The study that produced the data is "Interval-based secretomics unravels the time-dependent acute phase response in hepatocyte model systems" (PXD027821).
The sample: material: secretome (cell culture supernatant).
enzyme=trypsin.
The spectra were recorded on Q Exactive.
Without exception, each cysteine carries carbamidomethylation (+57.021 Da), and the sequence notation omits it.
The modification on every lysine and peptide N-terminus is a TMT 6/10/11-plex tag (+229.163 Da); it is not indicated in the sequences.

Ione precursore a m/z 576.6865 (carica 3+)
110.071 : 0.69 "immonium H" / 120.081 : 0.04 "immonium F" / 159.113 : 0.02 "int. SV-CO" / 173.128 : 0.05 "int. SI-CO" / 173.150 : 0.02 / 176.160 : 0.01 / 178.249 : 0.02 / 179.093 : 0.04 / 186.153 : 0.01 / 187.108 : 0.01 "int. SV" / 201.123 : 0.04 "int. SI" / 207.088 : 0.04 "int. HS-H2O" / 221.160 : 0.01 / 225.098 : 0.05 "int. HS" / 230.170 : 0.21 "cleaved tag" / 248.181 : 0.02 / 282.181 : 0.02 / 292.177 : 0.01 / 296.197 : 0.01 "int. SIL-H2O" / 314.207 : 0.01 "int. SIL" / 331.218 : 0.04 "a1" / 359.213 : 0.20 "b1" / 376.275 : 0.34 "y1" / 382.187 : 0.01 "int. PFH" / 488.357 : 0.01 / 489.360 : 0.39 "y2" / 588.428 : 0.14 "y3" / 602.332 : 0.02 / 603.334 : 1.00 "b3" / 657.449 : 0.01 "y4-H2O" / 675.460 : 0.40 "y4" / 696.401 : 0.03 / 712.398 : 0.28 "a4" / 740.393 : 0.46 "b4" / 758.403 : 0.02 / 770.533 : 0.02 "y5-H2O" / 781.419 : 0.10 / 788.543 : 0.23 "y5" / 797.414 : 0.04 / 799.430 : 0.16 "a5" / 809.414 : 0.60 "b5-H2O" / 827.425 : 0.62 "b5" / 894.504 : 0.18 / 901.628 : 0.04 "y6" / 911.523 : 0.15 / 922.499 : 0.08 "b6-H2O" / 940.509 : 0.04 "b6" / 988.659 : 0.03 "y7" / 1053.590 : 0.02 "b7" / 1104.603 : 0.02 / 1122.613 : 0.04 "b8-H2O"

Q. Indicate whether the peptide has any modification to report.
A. None.

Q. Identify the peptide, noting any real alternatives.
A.
- EPFHSILSVLK: firm

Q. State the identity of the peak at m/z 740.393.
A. That peak, m/z 740.393, is b4: the first 4 residues (EPFH), charge 1+.

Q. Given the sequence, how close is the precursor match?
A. Since the calculated m/z is 576.6869, the error works out to -0.6 ppm.